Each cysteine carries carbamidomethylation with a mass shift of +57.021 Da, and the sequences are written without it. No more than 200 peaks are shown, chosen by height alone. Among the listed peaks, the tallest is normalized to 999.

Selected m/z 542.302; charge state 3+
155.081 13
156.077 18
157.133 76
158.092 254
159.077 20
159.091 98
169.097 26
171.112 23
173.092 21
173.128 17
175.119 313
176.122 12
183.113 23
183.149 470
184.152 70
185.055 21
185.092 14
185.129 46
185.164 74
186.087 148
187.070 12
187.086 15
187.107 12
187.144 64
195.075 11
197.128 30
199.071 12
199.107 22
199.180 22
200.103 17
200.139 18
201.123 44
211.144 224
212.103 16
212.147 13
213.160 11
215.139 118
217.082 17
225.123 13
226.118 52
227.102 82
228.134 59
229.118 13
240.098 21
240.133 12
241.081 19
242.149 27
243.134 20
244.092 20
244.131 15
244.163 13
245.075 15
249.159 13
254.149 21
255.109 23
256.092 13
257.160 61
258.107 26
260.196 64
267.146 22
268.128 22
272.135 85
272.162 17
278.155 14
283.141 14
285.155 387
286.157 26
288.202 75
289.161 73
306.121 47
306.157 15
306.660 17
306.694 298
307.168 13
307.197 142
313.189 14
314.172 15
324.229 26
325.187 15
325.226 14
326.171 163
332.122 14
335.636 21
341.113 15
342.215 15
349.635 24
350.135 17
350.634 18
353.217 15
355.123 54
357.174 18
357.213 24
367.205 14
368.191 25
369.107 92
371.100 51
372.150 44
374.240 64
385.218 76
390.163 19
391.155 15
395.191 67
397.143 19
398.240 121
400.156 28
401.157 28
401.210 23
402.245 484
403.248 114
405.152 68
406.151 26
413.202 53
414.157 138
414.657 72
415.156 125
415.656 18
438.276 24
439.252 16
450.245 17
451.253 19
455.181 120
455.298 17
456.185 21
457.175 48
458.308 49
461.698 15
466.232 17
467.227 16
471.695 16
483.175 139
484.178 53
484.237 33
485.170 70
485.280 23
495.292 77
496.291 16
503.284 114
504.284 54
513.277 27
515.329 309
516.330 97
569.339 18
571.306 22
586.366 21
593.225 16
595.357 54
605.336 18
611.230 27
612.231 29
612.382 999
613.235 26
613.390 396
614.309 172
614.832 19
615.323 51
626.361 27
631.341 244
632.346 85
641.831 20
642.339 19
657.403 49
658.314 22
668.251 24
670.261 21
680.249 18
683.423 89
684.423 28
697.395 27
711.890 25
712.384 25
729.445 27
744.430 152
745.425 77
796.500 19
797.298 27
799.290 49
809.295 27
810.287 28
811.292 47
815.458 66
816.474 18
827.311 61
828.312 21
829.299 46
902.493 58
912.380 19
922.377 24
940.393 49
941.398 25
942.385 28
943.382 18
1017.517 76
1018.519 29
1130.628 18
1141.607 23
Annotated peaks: 260.196 -> y2, 374.240 -> y3, 503.284 -> y4, 631.341 -> y5, 744.430 -> y6, 815.458 -> y7, 902.493 -> y8, 1017.517 -> y9, 504.284 -> y14+++, 186.087 -> b2, 285.155 -> b3, 398.240 -> b4, 495.292 -> b5, 357.213 -> y3-NH3, 614.309 -> y5-NH3, 307.168 -> y5-H2O++, 711.890 -> y13-NH3++, 267.146 -> b3-H2O, 268.128 -> b3-NH3, 158.092 -> a2, 257.160 -> a3, 254.149 -> int(SAI-H2O), 272.162 -> int(SAI), 313.189 -> int(AIQ), 324.229 -> int(LPL), 326.171 -> int(PLD), 357.174 -> int(ENL), 372.150 -> int(QEN), 413.202 -> int(PLDS), 439.252 -> int(LPLD), 484.237 -> int(PLDSA), 286.157 -> b3 13C, 496.291 -> b5 13C, 632.346 -> y5 13C, 1018.519 -> y9 13C
Best hit: NAVLPLDSAIQENLK (almost certain, 99%)
Molecular formula: C71H121N19O24
Theoretical neutral mass: 1623.8832 Da
Share of listed intensity explained: 24%
Bonds covered: 13 of 14
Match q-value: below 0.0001
Organism: Ruegeria pomeroyi
Observed mass: 1623.884 Da
Stretches of unproven order: L14-K15

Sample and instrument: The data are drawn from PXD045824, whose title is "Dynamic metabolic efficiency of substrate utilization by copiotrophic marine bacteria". Organisms in this study: Alteromonas macleodii and Ruegeria pomeroyi DSS-3. For digestion, trypsin was used. The spectra were recorded on Orbitrap Fusion.